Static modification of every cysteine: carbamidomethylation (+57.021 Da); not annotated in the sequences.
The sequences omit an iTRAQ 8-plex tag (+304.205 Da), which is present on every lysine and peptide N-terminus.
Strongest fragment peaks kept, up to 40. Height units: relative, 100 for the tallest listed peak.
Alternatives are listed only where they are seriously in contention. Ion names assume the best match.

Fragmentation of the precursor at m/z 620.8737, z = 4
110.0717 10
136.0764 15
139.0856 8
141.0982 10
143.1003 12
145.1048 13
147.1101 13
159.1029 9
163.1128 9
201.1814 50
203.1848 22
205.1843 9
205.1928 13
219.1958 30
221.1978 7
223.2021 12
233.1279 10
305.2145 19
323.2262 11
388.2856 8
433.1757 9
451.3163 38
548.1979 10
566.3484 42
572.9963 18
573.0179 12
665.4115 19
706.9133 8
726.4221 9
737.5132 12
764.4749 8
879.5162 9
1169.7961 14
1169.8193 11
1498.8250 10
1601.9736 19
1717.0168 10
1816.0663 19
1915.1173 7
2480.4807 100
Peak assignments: 451.3163 y1, 566.3484 y2, 665.4115 y3, 764.4749 y4, 879.5162 y5, 737.5132 b1, 1169.8193 b2, 1601.9736 b6, 1717.0168 b7, 572.9963 b7^3, 1816.0663 b8, 1915.1173 b9, 2480.4807 p, 548.1979 int PYGDD, 136.0764 imm(Y), 305.2145 cleaved tag
Match: KKPYGDDVVDK
ID confidence: 99%
Modifications: only the fixed ones
Molecular formula: C84[13C]28H186N26[15N]4O31
Calculated monoisotopic mass: 2479.4721 Da
Precursor mass error: -2.6 ppm
Intensity explained: 53%
Bond coverage: 7 of 10
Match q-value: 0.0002
Residues the ladder does not order: P3-D6

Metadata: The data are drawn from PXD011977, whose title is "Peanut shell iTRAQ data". Derived from Arachis hypogaea. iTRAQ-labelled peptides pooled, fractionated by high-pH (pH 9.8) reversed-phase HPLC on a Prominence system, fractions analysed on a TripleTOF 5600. Experimental condition: run type: fraction series; material: shell; extract: high-pH reversed-phase peptide fraction; itraq channels: mixed treatment conditions. Enzyme: trypsin. Spectrometer: TripleTOF 5600.